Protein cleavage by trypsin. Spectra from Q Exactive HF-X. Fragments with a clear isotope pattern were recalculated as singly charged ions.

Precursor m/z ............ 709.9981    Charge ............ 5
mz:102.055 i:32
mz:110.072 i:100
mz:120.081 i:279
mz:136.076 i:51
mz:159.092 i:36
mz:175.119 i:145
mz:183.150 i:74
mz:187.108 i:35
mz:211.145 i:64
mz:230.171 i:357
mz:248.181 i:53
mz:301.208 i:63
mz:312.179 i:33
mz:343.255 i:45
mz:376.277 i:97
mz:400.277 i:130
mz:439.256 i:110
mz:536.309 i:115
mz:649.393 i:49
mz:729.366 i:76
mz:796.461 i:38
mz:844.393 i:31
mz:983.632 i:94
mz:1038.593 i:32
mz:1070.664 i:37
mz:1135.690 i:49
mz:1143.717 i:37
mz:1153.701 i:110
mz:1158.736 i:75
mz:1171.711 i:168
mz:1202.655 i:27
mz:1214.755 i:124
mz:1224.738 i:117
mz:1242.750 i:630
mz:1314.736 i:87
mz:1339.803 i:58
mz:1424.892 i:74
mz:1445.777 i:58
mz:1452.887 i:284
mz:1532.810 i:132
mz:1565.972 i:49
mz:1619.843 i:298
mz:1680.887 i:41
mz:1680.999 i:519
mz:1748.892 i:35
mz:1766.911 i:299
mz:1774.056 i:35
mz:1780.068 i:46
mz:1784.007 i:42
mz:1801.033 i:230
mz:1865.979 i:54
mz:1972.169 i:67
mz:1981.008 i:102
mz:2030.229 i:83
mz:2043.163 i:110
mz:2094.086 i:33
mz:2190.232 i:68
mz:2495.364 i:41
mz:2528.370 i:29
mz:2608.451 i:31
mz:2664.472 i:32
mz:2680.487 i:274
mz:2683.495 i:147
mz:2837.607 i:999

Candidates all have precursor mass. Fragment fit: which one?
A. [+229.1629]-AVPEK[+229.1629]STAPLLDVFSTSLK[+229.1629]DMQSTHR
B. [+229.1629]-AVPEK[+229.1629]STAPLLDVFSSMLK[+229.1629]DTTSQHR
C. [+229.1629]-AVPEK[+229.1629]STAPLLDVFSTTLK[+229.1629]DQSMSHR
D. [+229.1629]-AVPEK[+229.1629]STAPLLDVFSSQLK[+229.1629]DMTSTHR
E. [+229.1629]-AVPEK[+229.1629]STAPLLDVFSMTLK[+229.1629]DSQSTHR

B: [+229.1629]-AVPEK[+229.1629]STAPLLDVFSSMLK[+229.1629]DTTSQHR.

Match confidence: very strong, 99%
Peak annotations:
imm. E 102.055
imm. H 110.072
imm. F 120.081
y(1) 175.119
int. PL-CO 183.150
int. PL 211.145
intact tag 230.171
b(1) 301.208
y(2) 312.179
b(2) 400.277
int. PLLD 439.256
y(6) 729.366
y(7) 844.393
b(5) 983.632
b(6) 1070.664
a(7) 1143.717
b(7)-H2O 1153.701
b(7) 1171.711
a(8) 1214.755
b(8)-H2O 1224.738
b(8) 1242.750
y(9) 1314.736
b(9) 1339.803
a(10) 1424.892
y(10) 1445.777
b(10) 1452.887
y(11) 1532.810
b(11) 1565.972
y(12) 1619.843
b(12) 1680.999
y(13)-H2O 1748.892
y(13) 1766.911
b(13) 1780.068
y(14) 1865.979
y(15) 1981.008
y(16) 2094.086